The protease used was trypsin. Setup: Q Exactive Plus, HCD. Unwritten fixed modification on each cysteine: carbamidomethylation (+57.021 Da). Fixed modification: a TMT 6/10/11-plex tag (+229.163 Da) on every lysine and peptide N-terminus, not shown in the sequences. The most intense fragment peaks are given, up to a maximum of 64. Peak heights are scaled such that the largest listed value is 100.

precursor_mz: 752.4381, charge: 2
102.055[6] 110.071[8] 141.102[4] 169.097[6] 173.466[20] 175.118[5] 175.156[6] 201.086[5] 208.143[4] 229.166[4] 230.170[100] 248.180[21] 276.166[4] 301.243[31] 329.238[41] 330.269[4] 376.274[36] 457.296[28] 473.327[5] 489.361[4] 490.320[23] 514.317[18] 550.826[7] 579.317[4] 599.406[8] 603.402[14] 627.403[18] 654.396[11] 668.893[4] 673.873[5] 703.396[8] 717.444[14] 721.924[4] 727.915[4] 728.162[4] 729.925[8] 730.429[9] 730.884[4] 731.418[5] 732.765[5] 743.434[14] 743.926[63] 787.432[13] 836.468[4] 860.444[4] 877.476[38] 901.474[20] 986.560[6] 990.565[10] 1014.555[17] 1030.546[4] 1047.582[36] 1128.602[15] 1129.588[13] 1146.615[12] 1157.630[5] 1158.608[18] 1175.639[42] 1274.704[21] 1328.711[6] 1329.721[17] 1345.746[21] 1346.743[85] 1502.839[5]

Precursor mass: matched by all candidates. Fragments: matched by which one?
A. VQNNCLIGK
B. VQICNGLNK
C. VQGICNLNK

Which one? C, VQGICNLNK.

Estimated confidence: 99%
Ion assignments:
376.274	y1
490.320	y2
603.402	y3
717.444	y4
877.476	y5
990.565	y6
1047.582	y7
1175.639	y8
329.238	b1
457.296	b2
514.317	b3
627.403	b4
787.432	b5
901.474	b6
1014.555	b7
1128.602	b8
860.444	y5-NH3
1030.546	y7-NH3
1158.608	y8-NH3
301.243	a1
599.406	a4
986.560	a7
743.434	prec-H2O++
743.926	prec-NH3++
230.170	whole tag